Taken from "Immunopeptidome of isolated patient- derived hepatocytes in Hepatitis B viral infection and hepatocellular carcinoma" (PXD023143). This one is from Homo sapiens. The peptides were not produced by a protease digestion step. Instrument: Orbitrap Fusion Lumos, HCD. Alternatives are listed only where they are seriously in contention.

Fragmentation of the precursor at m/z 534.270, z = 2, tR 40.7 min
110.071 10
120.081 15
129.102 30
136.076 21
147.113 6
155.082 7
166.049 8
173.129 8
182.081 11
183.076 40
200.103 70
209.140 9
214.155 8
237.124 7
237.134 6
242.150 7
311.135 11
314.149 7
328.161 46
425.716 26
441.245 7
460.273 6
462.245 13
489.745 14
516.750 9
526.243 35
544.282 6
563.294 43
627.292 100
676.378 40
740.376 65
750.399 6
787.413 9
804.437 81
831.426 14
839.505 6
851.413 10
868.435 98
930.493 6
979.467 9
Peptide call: AQQITGM[Oxidation]RF, probability 0.99
Modifications: oxidation on M7 | Elemental formula: C45H74N14O14S | Explained intensity: 80% | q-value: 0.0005 | Source protein: Ras-related protein Rab-12 (RAB12, Q6IQ22) | Organism: Homo sapiens | Residues whose order the peaks leave open: A1-Q2, G6-F9
Peak annotations:
Imm-F 120.08
b2-NH3 183.08
b2 200.10
QI-CO internal 214.16
QI internal 242.15
b3-NH3 311.14
y5++ 314.15
b3 328.16
y7-H2O++ 425.72
b4 441.25
y4-CH4SO 462.25
y8-H2O++ 489.75
y4 526.24
y5-CH4SO 563.29
y5 627.29
y6-CH4SO 676.38
y6 740.38
y7-CH4SO 804.44
y7-NH3 851.41
y7 868.44
y8-NH3 979.47